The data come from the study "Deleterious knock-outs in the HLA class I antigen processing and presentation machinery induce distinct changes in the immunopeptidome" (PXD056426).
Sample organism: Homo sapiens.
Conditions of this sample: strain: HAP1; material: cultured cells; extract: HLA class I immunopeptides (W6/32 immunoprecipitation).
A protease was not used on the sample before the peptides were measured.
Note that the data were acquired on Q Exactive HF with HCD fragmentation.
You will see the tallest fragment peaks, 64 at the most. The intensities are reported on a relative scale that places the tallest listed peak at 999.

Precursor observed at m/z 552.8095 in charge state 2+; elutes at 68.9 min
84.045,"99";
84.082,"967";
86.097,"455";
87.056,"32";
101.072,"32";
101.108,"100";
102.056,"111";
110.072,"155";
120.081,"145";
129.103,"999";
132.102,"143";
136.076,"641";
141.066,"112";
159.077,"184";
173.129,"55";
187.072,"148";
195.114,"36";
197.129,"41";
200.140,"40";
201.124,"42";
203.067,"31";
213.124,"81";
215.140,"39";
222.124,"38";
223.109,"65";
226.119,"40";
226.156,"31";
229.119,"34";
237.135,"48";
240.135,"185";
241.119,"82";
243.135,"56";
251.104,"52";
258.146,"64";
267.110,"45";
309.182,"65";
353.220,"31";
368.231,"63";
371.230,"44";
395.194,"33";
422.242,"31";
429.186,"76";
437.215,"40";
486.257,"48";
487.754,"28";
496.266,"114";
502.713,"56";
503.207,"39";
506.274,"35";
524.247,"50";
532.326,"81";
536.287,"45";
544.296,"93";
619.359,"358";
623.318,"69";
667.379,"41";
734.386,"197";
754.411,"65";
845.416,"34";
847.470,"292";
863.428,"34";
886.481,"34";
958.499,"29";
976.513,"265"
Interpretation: KELDSPFRL 99%
Calculated monoisotopic mass: 1103.5975 Da; Precursor mass error: +6.3 ppm; Backbone bonds with an ion: 6 of 8; Protein match: Protein PHTF2 (PHTF2, Q8N3S3); Location: 737-745; Organism: Homo sapiens
Explained peaks: 84.082 = Imm-K-NH3, 86.097 = Imm-L/I, 619.359 = y5, 847.470 = y7, 976.513 = y8, 734.386 = y6, 240.135 = b2-H2O, 120.081 = Imm-F, 132.102 = y1, 102.056 = Imm-E, 101.108 = a1, 84.045 = Imm-E-H2O, 544.296 = precursor-NH3++, 241.119 = b2-NH3, 532.326 = y4, 258.146 = b2, 486.257 = b4, 371.230 = b3, 353.220 = b3-H2O, 958.499 = y8-H2O